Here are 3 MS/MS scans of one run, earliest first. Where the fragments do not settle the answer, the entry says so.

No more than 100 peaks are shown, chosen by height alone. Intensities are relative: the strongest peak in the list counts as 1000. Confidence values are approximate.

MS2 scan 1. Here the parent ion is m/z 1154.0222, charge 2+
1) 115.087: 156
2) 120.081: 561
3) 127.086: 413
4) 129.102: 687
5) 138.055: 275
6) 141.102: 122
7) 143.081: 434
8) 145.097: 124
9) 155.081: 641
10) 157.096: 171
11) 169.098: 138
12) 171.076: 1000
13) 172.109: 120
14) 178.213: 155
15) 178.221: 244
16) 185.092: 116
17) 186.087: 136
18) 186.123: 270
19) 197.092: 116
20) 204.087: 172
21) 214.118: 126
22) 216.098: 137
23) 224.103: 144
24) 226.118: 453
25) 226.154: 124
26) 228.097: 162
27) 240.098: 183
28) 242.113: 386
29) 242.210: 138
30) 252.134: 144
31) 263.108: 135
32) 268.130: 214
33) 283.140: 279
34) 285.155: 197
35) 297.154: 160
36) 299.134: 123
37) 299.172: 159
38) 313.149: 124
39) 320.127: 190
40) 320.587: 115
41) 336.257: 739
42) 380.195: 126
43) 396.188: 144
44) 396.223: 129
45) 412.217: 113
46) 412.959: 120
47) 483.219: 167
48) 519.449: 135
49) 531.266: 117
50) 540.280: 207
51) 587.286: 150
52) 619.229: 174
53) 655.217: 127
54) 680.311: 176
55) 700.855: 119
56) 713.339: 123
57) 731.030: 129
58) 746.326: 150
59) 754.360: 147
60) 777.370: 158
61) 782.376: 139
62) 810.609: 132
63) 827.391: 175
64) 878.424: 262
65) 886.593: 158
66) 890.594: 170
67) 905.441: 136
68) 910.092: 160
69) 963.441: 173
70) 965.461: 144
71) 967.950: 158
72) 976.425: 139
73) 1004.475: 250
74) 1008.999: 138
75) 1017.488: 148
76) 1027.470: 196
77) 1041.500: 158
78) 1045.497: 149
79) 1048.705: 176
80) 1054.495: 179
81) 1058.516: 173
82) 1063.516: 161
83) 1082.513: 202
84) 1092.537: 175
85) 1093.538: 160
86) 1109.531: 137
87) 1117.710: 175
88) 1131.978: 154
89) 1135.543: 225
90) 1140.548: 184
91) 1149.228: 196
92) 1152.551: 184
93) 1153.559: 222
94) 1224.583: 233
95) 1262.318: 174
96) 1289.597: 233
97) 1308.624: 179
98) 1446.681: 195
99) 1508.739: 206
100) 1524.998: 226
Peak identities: none
Peptide call: no confident match
Neutral mass: 2306.030 Da

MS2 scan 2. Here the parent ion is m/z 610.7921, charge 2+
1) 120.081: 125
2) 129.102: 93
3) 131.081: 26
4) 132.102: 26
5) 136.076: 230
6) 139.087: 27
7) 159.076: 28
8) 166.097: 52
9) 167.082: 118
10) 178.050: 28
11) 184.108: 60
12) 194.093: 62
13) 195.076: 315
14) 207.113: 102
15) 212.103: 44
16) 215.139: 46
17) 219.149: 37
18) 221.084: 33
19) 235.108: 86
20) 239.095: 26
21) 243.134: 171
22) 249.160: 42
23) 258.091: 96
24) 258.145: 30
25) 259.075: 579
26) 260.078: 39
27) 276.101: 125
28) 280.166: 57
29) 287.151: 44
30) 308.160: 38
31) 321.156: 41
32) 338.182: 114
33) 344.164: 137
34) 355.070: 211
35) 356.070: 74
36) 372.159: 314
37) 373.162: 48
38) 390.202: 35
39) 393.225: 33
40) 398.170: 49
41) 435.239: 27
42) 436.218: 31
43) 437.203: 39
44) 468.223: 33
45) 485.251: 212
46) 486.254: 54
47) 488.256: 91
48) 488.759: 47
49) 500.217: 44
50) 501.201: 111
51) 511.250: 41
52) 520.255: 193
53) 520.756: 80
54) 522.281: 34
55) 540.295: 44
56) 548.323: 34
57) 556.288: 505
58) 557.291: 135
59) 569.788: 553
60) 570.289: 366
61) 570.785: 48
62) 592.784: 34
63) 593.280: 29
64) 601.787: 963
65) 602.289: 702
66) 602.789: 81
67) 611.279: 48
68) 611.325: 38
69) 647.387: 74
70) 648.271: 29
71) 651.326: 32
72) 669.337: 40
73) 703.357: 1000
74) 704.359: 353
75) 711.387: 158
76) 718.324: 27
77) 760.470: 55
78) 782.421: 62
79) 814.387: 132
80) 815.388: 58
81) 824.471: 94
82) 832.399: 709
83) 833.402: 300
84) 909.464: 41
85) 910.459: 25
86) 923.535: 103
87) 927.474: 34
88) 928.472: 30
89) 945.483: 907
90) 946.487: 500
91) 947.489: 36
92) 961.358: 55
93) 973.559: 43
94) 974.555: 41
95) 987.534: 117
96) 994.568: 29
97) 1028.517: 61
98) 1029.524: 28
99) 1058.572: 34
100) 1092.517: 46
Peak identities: 338.182 = y2, 485.251 = y3, 556.288 = y4, 703.357 = y5, 832.399 = y6, 945.483 = y7, 1092.517 = y8, 276.101 = b2, 520.255 = b8++, 321.156 = y2-NH3, 468.223 = y3-NH3, 814.387 = y6-H2O, 927.474 = y7-H2O, 1028.517 = y8-CH4SO, 212.103 = b2-CH4SO, 258.091 = b2-H2O, 259.075 = b2-NH3, 372.159 = b3-NH3, 500.217 = b4-H2O, 501.201 = b4-NH3, 648.271 = b5-NH3, 718.324 = b6-H2O, 511.250 = b8-H2O++, 601.787 = precursor-H2O++, 215.139 = internal LE-CO, 243.134 = internal LE, 390.202 = internal LEF, 522.281 = internal FAFR, 120.081 = immonium F, 136.076 = immonium Y, 260.078 = b2-NH3 13C, 373.162 = b3-NH3 13C, 486.254 = y3 13C, 520.756 = b8++ 13C, 557.291 = y4 13C, 602.289 = precursor-H2O++ 13C, 602.789 = precursor-H2O++ 13C2, 704.359 = y5 13C, 815.388 = y6-H2O 13C, 833.402 = y6 13C, 928.472 = y7-H2O 13C, 946.487 = y7 13C, 947.489 = y7 13C2, 1029.524 = y8-CH4SO 13C
Peptide call: QM[+15.9949]LEFAFRY (confidence 99%)
PTMs: oxidation on M2
Bonds covered: 8 of 8
Neutral mass: 1219.570 Da
Order not shown by the fragments: none

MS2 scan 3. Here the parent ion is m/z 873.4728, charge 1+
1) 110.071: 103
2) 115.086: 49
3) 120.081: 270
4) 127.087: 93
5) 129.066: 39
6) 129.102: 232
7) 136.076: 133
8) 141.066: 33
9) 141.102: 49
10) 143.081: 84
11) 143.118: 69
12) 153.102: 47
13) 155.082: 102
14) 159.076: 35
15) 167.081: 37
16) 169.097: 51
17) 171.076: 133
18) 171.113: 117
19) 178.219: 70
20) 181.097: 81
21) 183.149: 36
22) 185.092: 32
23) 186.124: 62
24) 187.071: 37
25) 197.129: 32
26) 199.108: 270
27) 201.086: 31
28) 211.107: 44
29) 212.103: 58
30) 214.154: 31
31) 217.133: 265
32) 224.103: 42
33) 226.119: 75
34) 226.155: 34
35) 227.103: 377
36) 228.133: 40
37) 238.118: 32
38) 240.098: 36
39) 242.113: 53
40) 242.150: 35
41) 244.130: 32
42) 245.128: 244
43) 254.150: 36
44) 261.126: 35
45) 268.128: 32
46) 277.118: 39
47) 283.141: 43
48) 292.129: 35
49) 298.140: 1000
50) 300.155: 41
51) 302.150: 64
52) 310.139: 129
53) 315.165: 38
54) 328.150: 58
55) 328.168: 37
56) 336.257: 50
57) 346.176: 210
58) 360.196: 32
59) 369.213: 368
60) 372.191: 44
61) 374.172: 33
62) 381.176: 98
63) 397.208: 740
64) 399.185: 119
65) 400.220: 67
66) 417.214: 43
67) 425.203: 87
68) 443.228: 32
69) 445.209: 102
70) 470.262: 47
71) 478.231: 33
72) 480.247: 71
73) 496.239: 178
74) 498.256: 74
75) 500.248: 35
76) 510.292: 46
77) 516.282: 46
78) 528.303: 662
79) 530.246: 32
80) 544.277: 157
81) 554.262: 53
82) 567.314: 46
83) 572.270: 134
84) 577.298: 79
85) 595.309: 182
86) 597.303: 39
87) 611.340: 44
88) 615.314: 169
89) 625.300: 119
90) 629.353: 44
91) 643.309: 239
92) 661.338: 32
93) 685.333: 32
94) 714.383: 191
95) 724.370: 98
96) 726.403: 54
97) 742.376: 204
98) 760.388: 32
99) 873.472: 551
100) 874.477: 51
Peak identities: 528.303 = y5, 629.353 = y6, 726.403 = y7, 245.128 = b2, 346.176 = b3, 443.228 = b4, 572.270 = b5, 643.309 = b6, 742.376 = b7, 510.292 = y5-H2O, 611.340 = y6-H2O, 554.262 = b5-H2O, 625.300 = b6-H2O, 724.370 = b7-H2O, 217.133 = a2, 544.277 = a5, 615.314 = a6, 714.383 = a7, 873.472 = precursor, 298.140 = internal PEA, 300.155 = internal EAV, 310.139 = internal TPE-H2O, 328.150 = internal TPE, 397.208 = internal PEAV, 399.185 = internal TPEA, 425.203 = internal PTPE, 496.239 = internal PTPEA, 595.309 = internal PTPEAV, 120.081 = immonium F, 874.477 = precursor 13C
Peptide call: FPTPEAVL (confidence 95%)
PTMs: none
Bonds covered: 7 of 7
Species: Homo sapiens
Neutral mass: 872.466 Da
Order not shown by the fragments: none

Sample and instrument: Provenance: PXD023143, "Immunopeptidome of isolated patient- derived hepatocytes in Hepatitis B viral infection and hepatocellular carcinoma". Species of origin: Homo sapiens. Experimental condition: extract: HLA-I bound peptides (immunoprecipitation). Protease digestion: not performed. Mass spectrometer: Orbitrap Fusion Lumos. Fragmentation method: HCD.